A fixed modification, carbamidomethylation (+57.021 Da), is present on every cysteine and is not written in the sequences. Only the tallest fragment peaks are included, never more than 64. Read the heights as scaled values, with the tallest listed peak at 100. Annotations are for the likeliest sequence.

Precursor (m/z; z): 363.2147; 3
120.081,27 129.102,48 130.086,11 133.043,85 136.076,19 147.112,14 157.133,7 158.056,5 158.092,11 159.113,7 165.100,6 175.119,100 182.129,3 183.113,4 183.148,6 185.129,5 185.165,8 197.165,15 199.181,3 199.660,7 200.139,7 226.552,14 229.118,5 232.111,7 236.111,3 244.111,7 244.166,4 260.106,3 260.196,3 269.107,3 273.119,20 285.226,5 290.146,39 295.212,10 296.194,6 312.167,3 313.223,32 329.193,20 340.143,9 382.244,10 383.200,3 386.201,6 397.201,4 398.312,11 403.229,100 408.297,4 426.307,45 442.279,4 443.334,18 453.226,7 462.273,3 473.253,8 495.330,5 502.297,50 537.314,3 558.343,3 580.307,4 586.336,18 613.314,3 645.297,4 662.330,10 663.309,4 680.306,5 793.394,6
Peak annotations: imm. C(cam) (133.043), int AI-CO (157.133), y1-NH3+ (158.092), y1+ (175.119), b2-H2O+ (182.129), b2-NH3+ (183.113), int AI (185.129), b2+ (200.139), int ID (229.118), int CV-CO (232.111), int CV (260.106), y2-NH3+ (273.119), a3+ (285.226), y2+ (290.146), b3-H2O+ (295.212), b3-NH3+ (296.194), b3+ (313.223), y3-NH3+ (386.201), a4+ (398.312), y3+ (403.229), b4-H2O+ (408.297), b4+ (426.307), y4+ (502.297), a5+ (558.343), b5+ (586.336), y5-NH3+ (645.297), y5+ (662.330)
What it could be: {"KAIICVIDR": "possible", "KAILCVIDR": "possible"}
I/L variants: identical fragment masses.
Measured neutral mass: 1086.622 Da

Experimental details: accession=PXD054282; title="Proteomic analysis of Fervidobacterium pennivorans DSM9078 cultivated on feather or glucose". Material from Fervidobacterium pennivorans DSM 9078 was analysed. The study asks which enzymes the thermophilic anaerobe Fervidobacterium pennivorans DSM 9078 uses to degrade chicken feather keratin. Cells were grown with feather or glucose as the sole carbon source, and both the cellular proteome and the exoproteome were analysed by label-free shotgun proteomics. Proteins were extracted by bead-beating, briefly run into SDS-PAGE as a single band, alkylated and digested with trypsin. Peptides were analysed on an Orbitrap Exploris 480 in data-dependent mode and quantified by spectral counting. Sample details: strain: DSM 9078; genome: CP003260. Digestion of the proteins employed trypsin. Analysis was carried out on Orbitrap Exploris 480.